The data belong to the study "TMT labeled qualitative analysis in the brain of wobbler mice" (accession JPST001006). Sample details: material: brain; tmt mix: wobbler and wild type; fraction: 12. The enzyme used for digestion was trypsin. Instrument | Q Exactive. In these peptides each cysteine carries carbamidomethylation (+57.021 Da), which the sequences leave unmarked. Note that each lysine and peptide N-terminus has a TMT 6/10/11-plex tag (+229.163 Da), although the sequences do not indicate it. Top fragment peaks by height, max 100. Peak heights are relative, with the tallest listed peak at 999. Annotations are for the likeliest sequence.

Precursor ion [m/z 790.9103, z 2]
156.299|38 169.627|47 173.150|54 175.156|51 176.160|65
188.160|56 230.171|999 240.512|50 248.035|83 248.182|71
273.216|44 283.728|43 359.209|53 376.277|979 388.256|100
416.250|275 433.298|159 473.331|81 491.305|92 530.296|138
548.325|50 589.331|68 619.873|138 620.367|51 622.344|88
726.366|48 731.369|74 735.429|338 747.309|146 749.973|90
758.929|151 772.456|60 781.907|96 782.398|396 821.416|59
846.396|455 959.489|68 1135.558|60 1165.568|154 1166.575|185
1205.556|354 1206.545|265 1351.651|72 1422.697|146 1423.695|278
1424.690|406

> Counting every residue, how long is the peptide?
9 residues long.

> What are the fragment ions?
376.277: y1 | 491.305: y2 | 622.344: y3 | 735.429: y4 | 1165.568: y8 | 416.250: b1 | 530.296: b2 | 731.369: b4 | 846.396: b5 | 959.489: b6 | 1205.556: b8 | 359.209: y4-H2O^2 | 388.256: a1 | 589.331: a3 | 781.907: precursor-H2O^2 | 782.398: precursor-NH3^2 | 230.171: tag ion | 1166.575: y8 13C

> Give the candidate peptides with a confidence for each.
WNSNDLMDK (very high, 99%)

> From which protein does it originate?
Membrane-associated phosphatidylinositol transfer protein 2 (Pitpnm2, Q6ZPQ6), residues 363 to 371.

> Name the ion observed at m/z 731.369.
The m/z 731.369 peak is b4, meaning the first 4 residues (WNSN), charge 1+.

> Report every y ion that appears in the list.
y1, y2, y3, y4 and y8.